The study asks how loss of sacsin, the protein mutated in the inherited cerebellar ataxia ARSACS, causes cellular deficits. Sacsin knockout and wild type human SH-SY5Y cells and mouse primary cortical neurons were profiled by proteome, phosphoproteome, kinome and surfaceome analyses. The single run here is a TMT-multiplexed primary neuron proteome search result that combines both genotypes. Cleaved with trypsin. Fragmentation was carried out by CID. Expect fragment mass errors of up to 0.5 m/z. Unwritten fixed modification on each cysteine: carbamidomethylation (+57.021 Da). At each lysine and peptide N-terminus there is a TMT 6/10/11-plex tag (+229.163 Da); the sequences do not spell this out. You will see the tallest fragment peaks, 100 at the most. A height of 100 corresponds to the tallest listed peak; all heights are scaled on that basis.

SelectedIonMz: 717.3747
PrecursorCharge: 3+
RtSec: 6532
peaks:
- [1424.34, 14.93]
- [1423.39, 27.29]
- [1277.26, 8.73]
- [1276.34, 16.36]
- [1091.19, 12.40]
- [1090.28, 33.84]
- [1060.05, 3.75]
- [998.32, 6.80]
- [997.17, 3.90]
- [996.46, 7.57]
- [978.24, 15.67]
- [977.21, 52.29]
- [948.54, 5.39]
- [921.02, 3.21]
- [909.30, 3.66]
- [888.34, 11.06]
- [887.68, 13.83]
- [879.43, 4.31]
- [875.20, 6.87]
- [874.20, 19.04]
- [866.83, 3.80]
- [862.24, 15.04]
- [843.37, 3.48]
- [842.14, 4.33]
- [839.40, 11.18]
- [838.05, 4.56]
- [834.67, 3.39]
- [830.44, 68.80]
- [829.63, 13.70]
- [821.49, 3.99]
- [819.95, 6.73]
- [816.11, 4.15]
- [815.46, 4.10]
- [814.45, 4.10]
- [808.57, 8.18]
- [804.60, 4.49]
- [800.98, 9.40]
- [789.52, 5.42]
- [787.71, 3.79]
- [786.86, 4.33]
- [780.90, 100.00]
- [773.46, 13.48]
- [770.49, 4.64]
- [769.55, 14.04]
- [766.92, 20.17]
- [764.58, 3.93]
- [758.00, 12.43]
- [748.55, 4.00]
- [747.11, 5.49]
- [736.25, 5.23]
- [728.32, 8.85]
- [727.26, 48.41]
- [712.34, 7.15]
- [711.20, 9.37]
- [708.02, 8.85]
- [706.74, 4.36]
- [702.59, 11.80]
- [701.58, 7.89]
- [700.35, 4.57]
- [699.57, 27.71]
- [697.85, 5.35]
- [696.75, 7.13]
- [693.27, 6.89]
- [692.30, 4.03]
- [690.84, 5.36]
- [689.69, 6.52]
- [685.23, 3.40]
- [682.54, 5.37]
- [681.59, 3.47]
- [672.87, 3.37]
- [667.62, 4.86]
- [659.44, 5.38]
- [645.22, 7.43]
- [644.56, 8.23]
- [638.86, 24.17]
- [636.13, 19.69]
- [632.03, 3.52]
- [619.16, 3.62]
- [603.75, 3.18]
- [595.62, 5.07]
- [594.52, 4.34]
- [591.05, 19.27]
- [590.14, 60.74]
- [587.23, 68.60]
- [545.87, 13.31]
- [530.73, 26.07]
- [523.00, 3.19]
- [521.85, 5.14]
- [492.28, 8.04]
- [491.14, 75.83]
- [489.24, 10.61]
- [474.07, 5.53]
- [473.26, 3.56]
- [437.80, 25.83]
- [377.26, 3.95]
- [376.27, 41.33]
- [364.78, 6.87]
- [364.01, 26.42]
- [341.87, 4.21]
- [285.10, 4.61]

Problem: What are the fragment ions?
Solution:
y1 +K 376.27
y2 +D 491.14
y3 +V 590.14
y4 +H 727.26
y4++ 364.01
y5 +F 874.20
y5++ 437.80
y6++ +W 530.73
y7++ +I 587.23
y8++ +D 644.56
y10++ +PE 758.00
b3 +YGW 636.13
b5 +PE 862.24
b6 +D 977.21
b6++ 489.24
b7 +I 1090.28
b7++ 545.87
b8 +W 1276.34
b8++ 638.86
b9 +F 1423.39
b10++ +H 780.90
b11++ +V 830.44
b12++ +D 887.68
y2-NH3 474.07
precursor-H2O+++ 711.20
y1 13C 377.26
y2 13C 492.28
y3 13C 591.05
y4 13C 728.32
y5 13C 875.20
b6 13C 978.24
b7 13C 1091.19
b8 13C 1277.26
b9 13C 1424.34

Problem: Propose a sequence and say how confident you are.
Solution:
#1 YGWPEDIWFHVDK, 0.99

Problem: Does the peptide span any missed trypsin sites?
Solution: Zero.